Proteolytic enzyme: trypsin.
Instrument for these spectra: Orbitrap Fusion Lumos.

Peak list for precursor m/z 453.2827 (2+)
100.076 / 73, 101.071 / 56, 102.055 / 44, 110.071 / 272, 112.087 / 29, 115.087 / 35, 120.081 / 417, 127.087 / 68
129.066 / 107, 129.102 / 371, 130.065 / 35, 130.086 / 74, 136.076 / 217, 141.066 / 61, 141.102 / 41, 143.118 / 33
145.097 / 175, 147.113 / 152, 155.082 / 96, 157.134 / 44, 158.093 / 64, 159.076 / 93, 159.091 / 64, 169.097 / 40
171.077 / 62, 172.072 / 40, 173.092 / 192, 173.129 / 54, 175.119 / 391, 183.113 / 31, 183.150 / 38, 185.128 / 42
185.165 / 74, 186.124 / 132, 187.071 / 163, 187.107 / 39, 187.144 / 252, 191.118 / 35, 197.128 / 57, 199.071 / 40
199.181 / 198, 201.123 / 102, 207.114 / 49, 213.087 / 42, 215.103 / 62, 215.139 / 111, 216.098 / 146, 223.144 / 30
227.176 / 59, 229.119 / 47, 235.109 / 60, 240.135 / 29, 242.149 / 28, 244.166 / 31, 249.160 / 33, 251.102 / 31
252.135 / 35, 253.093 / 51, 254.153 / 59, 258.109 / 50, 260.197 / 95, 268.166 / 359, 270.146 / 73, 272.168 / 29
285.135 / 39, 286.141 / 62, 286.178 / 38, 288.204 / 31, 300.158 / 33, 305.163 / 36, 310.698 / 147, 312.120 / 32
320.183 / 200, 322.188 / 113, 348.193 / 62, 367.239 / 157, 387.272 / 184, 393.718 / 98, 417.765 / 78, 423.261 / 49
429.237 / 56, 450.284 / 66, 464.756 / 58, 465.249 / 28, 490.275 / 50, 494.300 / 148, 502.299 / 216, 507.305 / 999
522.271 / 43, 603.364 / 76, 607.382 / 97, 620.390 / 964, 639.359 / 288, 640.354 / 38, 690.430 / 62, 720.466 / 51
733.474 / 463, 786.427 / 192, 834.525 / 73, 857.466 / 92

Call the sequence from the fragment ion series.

For the precursor at m/z 453.2827 in charge state 2+, the neutral mass is 904.551 Da.

In the y series, reading runs from the C-terminus and begins at water plus a proton (19.018):
y1 175.119: +156.101 = R
y2 322.188: +147.069 = F
y3 450.284: +128.096 = K
y4 507.305: +57.021 = G
y5 620.390: +113.085 = L/I
y6 733.474: +113.084 = L/I
y7 834.525: +101.051 = T
The whole peptide (MH+) lies 71.03 above the last y ion, matching A

From the N-terminus, the b series, with one proton (1.007) as its origin:
b2 173.092: +172.085 = a gap (could be A + T, in either order)
b3 286.178: +113.086 = L/I

This spectrum was matched to ATLLGKFR, which has a computed mass of 904.549 Da. The masses do not tell L from I, so that choice is not read from the ladders.

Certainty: 90%
Could also be: ATILGKFR - 5%
Annotation (first sequence): 112.087 = Imm-R-17, 120.081 = Imm-F, 145.097 = a2, 155.082 = b2-18, 158.093 = y1-17, 173.092 = b2, 175.119 = y1, 186.124 = GK internal, 187.144 = TL-28 internal, 197.128 = TL-18 internal, 199.181 = LL-28 internal, 215.139 = TL internal, 227.176 = LL internal, 254.153 = y4^2+, 268.166 = b3-18, 286.178 = b3, 305.163 = y2-17, 310.698 = y5^2+, 322.188 = y2, 367.239 = y6^2+, 417.765 = y7^2+, 450.284 = y3, 490.275 = y4-17, 507.305 = y4, 603.364 = y5-17, 620.390 = y5, 733.474 = y6, 834.525 = y7